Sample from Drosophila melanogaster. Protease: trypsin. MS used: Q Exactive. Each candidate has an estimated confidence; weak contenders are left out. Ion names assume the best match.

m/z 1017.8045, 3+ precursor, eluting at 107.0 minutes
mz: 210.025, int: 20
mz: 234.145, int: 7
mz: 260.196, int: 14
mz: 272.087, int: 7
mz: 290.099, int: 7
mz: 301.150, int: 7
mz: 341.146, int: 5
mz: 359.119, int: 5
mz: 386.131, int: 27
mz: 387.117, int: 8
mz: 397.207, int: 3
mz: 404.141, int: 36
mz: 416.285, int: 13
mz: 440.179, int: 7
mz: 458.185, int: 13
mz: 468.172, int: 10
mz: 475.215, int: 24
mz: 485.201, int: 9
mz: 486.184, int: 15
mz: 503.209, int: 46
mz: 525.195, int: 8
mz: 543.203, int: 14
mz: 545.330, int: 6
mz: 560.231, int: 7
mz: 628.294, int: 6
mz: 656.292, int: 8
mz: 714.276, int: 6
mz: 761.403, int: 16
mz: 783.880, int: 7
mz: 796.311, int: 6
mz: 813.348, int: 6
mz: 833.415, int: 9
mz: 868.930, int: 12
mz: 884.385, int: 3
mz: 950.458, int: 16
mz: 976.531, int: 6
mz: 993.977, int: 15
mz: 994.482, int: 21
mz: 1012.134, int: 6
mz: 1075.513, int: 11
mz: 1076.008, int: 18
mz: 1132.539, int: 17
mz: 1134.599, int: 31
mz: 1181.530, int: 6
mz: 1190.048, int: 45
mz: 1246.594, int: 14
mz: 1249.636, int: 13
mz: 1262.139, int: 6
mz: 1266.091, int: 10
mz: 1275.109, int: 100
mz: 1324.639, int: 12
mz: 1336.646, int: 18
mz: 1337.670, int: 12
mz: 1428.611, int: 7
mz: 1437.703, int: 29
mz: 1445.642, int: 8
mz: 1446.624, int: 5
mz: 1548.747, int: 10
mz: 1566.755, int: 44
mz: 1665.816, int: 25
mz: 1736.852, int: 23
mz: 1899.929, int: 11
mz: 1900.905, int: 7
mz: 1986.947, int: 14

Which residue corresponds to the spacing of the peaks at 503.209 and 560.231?
The spacing comes out at 57.022. That corresponds to glycine (G), residue mass 57.021.

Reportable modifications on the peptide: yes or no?
None.

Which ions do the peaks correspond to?
260.196 = y2 | 416.285 = y4 | 545.330 = y5 | 761.403 = y7 | 976.531 = y9 | 1134.599 = y11 | 1249.636 = y12 | 1336.646 = y13 | 1437.703 = y14 | 1566.755 = y15 | 783.880 = y15(2+) | 1665.816 = y16 | 833.415 = y16(2+) | 1736.852 = y17 | 868.930 = y17(2+) | 1899.929 = y18 | 950.458 = y18(2+) | 1986.947 = y19 | 993.977 = y19(2+) | 1075.513 = y20(2+) | 1132.539 = y21(2+) | 1190.048 = y22(2+) | 1246.594 = y23(2+) | 1275.109 = y24(2+) | 1324.639 = y25(2+) | 290.099 = b3 | 404.141 = b4 | 503.209 = b5 | 560.231 = b6 | 1548.747 = y15-H2O | 1181.530 = y22-NH3(2+) | 1266.091 = y24-H2O(2+) | 272.087 = b3-H2O | 386.131 = b4-H2O | 387.117 = b4-NH3 | 485.201 = b5-H2O | 486.184 = b5-NH3 | 543.203 = b6-NH3 | 656.292 = b7-NH3 | 884.385 = b9-H2O | 475.215 = a5 | 1012.134 = p-NH3(3+) | 301.150 = internal SNV | 994.482 = y19(2+) M+1 | 1076.008 = y20(2+) M+1

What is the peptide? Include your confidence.
SDSNVGIDNYSYAVETSDGTSKSEEGVLK
Match probability: 99%
Alternatives: none

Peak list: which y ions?
y2, y4, y5, y7, y9, y11, y12, y13, y14, y15, y16, y17, y18, y19, y20, y21, y22, y23, y24 and y25.

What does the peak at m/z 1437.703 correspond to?
Peak at m/z 1437.703, assigned y14: the last 14 residues (TSDGTSKSEEGVLK), charge 1+.